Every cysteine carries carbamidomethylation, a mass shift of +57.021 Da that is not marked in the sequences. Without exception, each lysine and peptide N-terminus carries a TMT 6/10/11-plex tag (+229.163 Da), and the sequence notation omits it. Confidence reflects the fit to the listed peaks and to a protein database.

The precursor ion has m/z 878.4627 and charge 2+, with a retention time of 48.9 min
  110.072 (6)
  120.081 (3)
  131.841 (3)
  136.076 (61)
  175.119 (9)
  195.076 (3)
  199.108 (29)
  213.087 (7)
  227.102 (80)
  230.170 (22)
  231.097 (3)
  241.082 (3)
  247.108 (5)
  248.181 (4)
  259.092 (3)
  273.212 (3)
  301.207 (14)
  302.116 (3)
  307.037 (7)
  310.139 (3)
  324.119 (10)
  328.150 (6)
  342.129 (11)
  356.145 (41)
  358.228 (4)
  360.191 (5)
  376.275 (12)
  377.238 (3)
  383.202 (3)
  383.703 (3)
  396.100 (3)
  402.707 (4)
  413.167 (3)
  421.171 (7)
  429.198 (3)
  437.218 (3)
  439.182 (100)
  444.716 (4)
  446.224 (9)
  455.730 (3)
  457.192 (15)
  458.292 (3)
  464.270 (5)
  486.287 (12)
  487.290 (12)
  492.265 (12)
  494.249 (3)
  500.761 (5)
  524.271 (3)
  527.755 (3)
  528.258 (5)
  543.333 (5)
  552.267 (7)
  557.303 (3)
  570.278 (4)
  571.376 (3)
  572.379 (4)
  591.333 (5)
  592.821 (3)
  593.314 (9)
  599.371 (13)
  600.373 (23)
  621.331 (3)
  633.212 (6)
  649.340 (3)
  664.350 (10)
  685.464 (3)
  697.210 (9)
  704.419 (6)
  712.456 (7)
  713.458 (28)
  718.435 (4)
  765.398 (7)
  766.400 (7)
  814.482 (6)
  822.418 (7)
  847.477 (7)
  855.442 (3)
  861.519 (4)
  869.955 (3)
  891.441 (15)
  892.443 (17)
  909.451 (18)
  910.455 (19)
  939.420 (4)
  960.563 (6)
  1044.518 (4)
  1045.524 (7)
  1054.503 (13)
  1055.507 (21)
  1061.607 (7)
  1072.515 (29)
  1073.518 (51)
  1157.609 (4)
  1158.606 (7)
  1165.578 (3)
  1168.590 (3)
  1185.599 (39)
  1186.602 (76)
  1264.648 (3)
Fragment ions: y1 +R 175.119; y9 939.420; y11 +II 1165.578; y12 +V 1264.648; b1 +F 377.238; b2 +D 492.265; b3 +V 591.333; b4 +I 704.419; a2 464.270; prec-NH3^2 869.955; Imm-F 120.081; whole tag 230.170
Best candidate: FDVIIGGMSTTTER
Confidence: very likely, 90%
Calculated monoisotopic mass: 1754.9076 Da
From protein: Amino acid ABC transporter substrate-binding protein (DQK91_17565, A0A6P1ZCS0)
Position in protein: 105-118
Probable second peptide in the scan: IVFEEITPGM[Oxidation]CGC (2+), giving y3 396.100; y6 697.210; b4 718.435; b5 847.477; b6 960.563; b7 1061.607

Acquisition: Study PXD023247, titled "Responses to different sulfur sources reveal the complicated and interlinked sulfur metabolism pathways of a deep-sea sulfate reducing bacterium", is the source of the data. Organism of origin: Oceanidesulfovibrio marinus. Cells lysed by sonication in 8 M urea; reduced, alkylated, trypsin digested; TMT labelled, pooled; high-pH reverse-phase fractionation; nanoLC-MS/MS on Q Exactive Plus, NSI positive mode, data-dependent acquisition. Experimental condition: run type: fraction series; strain: CS1; material: cells. Proteins were proteolysed with trypsin. For these measurements the instrument was Q Exactive Plus and fragmentation was done by HCD.